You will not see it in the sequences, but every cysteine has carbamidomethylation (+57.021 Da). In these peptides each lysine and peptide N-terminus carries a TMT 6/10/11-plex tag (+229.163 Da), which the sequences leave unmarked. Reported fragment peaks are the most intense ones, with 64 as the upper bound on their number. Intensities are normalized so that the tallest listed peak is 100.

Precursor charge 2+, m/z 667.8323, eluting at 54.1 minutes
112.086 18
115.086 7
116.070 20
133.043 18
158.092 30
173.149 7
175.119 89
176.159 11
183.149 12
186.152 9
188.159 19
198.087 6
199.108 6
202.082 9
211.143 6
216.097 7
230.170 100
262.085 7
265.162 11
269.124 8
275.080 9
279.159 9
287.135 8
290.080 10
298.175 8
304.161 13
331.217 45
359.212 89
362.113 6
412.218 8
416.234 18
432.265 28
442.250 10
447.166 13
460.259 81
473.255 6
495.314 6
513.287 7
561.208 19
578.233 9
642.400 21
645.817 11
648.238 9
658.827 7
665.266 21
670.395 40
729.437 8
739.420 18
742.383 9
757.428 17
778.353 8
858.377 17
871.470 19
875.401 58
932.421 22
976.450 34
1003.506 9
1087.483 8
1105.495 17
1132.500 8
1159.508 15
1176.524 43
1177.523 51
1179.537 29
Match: ETPLSNCER - high, 99%
Mods: only the fixed ones; Molecular formula: C51[13C]4H92N15[15N]O20S; Theoretical neutral mass: 1333.6499 Da; Precursor mass error: +0.1 ppm; Explained intensity: 71%; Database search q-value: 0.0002; Protein's organism: Homo sapiens
Explained peaks:
m/z 230.170: cleaved tag
m/z 359.212: b1
m/z 175.119: y1
m/z 460.259: b2
m/z 875.401: y7
m/z 331.217: a1
m/z 670.395: b4
m/z 976.450: y8
m/z 158.092: y1-NH3
m/z 432.265: a2
m/z 642.400: a4
m/z 665.266: y5
m/z 871.470: b6
m/z 561.208: y4-NH3
m/z 133.043: immonium C(cam)
m/z 112.086: immonium R-NH3
m/z 739.420: b5-H2O
m/z 757.428: b5
m/z 858.377: y7-NH3
m/z 304.161: y2
m/z 447.166: y3-NH3
m/z 183.149: internal PL-CO
m/z 290.080: internal CE
m/z 442.250: b2-H2O
m/z 202.082: internal SN
m/z 275.080: internal NC
m/z 648.238: y5-NH3
m/z 578.233: y4
m/z 729.437: a5
m/z 287.135: y2-NH3
m/z 412.218: internal PLSN
m/z 298.175: internal PLS
m/z 778.353: y6
m/z 658.827: precursor-H2O++
m/z 262.085: internal CE-CO
m/z 199.108: internal TP
m/z 211.143: internal PL
m/z 362.113: internal SNC

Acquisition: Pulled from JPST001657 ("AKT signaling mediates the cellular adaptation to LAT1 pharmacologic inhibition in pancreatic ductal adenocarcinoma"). Taxonomy: Homo sapiens. Experimental condition: strain: MIA PaCa-2; material: cells. The peptides come from proteins digested with trypsin. Measurements were performed with Q Exactive as the instrument.